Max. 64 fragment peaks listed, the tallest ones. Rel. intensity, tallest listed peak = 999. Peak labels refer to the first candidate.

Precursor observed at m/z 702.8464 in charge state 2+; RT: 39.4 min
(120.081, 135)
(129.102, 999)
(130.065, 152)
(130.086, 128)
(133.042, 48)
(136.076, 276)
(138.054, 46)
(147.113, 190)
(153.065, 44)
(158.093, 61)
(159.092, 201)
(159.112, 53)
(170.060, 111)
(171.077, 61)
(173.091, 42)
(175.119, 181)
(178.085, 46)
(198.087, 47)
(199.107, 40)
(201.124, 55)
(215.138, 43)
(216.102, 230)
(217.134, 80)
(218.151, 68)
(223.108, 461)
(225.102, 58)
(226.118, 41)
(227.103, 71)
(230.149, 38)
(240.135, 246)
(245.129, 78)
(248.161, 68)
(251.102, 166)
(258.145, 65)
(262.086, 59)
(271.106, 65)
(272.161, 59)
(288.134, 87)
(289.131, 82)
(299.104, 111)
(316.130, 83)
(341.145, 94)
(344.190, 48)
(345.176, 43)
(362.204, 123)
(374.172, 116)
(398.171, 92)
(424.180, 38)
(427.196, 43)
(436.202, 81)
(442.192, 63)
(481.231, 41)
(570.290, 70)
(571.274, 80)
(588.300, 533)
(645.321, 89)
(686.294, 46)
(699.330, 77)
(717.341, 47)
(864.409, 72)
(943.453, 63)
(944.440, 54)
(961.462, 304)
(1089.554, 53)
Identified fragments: 129.10 = y1-18, 588.30 = y5, 961.46 = y8, 159.09 = W immonium, 147.11 = y1, 120.08 = F immonium, 130.09 = y1-17, 362.20 = y3, 374.17 = internal-PFE, 341.15 = internal-PEN, 288.13 = a2, 316.13 = b2, 571.27 = y5-17, 699.33 = y6-18, 864.41 = y7, 570.29 = y5-18, 248.16 = y2, 943.45 = y8-18, 442.19 = internal-PENT, 944.44 = y8-17, 1089.55 = y9, 344.19 = y3-18, 717.34 = y6, 345.18 = y3-17, 427.20 = b3-17, 481.23 = y8(2+), 230.15 = y2-18
Suggested sequence: WEKPFEPENTK
Estimated confidence: very strong
Modifications: none | Calculated mass: 1403.6721 Da | Precursor error: +4.4 ppm | Explained intensity: 52% | Bond coverage: 8 of 10 | Measured neutral mass: 1403.678 Da | Residues the ladder does not order: W1-E2, P7-E8

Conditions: The protein sample was treated with trypsin for digestion. These are HCD spectra acquired on Q Exactive.